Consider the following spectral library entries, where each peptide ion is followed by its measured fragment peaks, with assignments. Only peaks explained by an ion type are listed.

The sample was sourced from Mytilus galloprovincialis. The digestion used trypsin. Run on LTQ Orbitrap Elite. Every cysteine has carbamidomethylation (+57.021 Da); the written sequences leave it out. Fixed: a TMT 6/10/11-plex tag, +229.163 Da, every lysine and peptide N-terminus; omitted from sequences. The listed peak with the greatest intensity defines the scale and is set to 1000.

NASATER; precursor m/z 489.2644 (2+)
(102.055,102)(immonium E) (112.087,125)(immonium R-NH3) (158.092,244)(y1-NH3) (175.119,1000)(y1)
(230.170,687)(intact tag) (286.151,56)(y2-H2O) (287.135,78)(y2-NH3) (304.161,71)(y2)
(316.219,39)(a1) (344.213,125)(b1) (388.182,92)(y3-NH3) (415.251,254)(b2)
(476.244,38)(y4) (502.282,389)(b3) (545.325,133)(a4) (555.305,88)(b4-H2O)
(563.278,115)(y5) (573.320,344)(b4) (617.291,41)(y6-NH3) (634.315,226)(y6)
(646.374,85)(a5) (656.356,72)(b5-H2O) (674.366,335)(b5) (775.415,99)(a6)
(803.412,127)(b6)
Chance of being right: 0.99